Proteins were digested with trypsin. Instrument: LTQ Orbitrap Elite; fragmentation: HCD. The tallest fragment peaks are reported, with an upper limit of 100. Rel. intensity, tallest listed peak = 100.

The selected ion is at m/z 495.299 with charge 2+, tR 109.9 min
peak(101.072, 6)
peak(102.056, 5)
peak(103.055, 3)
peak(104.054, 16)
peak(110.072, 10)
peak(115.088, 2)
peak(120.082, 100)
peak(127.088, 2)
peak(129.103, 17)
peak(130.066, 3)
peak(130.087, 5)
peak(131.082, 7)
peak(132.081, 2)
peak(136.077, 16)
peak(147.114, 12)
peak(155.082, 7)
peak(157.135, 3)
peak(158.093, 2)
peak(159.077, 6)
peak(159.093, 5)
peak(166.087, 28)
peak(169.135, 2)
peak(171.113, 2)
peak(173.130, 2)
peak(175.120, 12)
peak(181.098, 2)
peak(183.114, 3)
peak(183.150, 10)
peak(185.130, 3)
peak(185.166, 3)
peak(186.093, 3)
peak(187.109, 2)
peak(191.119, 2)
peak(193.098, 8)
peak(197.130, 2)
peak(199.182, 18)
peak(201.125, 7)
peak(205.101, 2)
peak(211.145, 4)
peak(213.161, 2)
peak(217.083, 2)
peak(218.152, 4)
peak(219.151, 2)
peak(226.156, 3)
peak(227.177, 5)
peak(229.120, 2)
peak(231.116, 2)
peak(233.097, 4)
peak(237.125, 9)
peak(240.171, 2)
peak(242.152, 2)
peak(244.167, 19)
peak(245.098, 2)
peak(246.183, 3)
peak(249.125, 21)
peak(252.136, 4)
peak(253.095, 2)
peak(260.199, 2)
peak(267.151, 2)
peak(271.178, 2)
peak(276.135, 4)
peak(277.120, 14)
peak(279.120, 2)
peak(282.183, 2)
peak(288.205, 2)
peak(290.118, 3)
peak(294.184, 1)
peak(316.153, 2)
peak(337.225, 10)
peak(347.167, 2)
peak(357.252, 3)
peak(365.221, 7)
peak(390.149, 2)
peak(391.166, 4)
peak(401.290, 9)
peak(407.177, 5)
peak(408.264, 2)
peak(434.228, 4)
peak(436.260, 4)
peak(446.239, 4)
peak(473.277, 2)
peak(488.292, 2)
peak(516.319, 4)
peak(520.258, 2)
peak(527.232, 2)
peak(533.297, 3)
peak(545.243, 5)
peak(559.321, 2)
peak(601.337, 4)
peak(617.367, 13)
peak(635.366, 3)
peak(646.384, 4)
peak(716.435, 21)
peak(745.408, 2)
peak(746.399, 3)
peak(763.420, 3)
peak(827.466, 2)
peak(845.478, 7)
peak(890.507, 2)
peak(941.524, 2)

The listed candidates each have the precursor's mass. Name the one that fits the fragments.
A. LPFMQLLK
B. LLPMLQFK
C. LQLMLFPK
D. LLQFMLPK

D; LLQFMLPK. A count of matched b and y ions gives 3 for A, 4 for B, 4 for C and 7 for D.

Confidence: almost certain
Fragment annotation:
  147.114 y1
  244.167 y2
  357.252 y3
  488.292 y4
  635.366 y5
  763.420 y6
  227.177 b2
  129.103 y1-H2O
  130.087 y1-NH3
  226.156 y2-H2O
  746.399 y6-NH3
  337.225 b3-H2O
  199.182 a2
  407.177 internal QFM
  101.072 immonium Q
  104.054 immonium M
  120.082 immonium F